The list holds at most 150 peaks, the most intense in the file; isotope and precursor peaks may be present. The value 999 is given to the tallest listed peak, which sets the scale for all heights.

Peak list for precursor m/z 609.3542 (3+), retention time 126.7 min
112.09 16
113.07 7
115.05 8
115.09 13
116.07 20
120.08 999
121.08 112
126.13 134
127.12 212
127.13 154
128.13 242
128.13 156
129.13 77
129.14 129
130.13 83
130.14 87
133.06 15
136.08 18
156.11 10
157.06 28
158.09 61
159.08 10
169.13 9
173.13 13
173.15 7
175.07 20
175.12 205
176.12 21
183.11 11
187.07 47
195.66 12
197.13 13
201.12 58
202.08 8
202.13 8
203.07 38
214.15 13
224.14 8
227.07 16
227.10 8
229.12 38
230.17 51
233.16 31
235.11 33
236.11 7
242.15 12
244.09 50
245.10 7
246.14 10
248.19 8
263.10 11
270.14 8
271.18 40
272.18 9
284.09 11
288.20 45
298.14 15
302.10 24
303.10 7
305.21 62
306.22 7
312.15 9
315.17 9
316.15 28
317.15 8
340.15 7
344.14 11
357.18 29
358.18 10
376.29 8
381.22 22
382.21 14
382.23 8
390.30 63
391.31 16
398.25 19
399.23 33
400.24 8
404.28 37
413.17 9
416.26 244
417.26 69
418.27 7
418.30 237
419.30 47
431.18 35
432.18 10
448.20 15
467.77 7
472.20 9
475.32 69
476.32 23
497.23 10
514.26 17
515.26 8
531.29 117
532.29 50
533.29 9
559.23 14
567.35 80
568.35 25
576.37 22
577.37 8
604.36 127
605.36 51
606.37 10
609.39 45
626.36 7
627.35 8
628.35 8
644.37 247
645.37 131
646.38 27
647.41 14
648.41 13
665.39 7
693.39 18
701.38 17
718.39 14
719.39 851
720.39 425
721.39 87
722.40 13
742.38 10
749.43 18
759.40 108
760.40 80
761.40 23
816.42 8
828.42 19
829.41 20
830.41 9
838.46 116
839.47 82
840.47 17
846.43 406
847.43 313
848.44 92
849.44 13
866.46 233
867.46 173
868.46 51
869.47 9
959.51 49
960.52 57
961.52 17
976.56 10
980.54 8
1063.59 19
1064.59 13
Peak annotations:
120.08,imm F
128.13,tag reporter
127.12,tag reporter
175.12,y1
128.13,tag reporter
127.13,tag reporter
126.13,tag reporter
129.14,tag reporter
121.08,imm F M+1
130.14,tag reporter
130.13,tag reporter
567.35,b2
129.13,tag reporter
305.21,intact tag
158.09,y1-NH3
404.28,b1
568.35,b2 M+1
176.12,y1 M+1
1063.59,y10
749.43,y6
136.08,imm Y
112.09,imm R-NH3
1064.59,y10 M+1
976.56,y9
315.17,internal LSN
376.29,a1
202.08,internal SGG
306.22,intact tag M+1
Likeliest peptide: [TMTpro]-VYPVSGGLSNLLFR (fairly confident)
Mods: a TMTpro tag on the N-terminus | Elemental formula: C79[13C]7H137N19[15N]2O22 | Calculated mass: 1825.0423 Da | Protein: Choline/ethanolamine kinase (CHKB, Q9Y259) | Protein positions: 71-84 | Species: Homo sapiens | Precursor neutral mass: 1825.041 Da
Further peaks fit a co-eluting peptide: [TMTpro]-IGEDFISDLDQLR, 3+, precursor 608.99. Ions: y2 288.20, y3 416.26, b2 475.32, y4 531.29, b3 604.36, y5 644.37, b4 719.39, y6 759.40, y7 846.43, b5 866.46, y8 959.51

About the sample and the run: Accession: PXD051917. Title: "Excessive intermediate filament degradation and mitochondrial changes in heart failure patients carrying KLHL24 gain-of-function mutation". organism=Homo sapiens. Protease used: trypsin. Note that the data were acquired on Orbitrap Exploris 480 with HCD fragmentation.